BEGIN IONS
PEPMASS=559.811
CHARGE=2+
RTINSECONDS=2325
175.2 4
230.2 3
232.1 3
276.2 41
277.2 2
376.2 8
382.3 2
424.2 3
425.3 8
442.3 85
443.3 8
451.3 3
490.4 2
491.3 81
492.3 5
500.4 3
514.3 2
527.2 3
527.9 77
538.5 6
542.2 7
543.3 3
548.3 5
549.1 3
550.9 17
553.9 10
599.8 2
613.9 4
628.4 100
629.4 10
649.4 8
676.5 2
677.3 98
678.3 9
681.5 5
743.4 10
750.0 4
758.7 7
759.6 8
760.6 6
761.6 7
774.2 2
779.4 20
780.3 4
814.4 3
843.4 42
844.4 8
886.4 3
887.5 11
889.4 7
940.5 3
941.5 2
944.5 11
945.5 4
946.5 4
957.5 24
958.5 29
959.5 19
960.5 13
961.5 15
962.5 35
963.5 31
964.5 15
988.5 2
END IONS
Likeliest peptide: [TMTpro]-ADGEPLGR, confident, 99%
Formula: C41[13C]7H80N12[15N]2O16 | Theoretical neutral mass: 1117.6052 Da | Observed mass: 1117.607 Da | Specificity: one end was not made by the enzyme | Order not shown by the fragments: P5-L6
Assignments: 175.2 -> y1+ +R, 232.1 -> y2+ +G, 442.3 -> y4+ +PL, 628.4 -> y6+ +GE, 743.4 -> y7+ +D, 376.2 -> b1+ +[TMTpro]-A, 491.3 -> b2+ +D, 548.3 -> b3+ +G, 677.3 -> b4+ +E, 887.5 -> b6+ +PL, 944.5 -> b7+ +G, 424.2 -> y4-H2O+, 425.3 -> y4-NH3+, 649.4 -> a4+, 550.9 -> precursor-H2O++, 443.3 -> y4+ 13C, 492.3 -> b2+ 13C, 629.4 -> y6+ 13C, 678.3 -> b4+ 13C, 945.5 -> b7+ 13C

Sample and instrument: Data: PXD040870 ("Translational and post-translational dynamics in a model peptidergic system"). The sample was obtained from Rattus norvegicus. The sample: strain: Sprague Dawley; material: supraoptic nucleus (neuronal cell bodies); group: treatments mixed within TMT plex: control and 48 h water deprivation; fraction: 12. Protease for the digest: trypsin. Fragmentation: CID; instrument: Orbitrap Fusion Lumos. Fragments were measured at unit resolution, so match them within 0.5 m/z.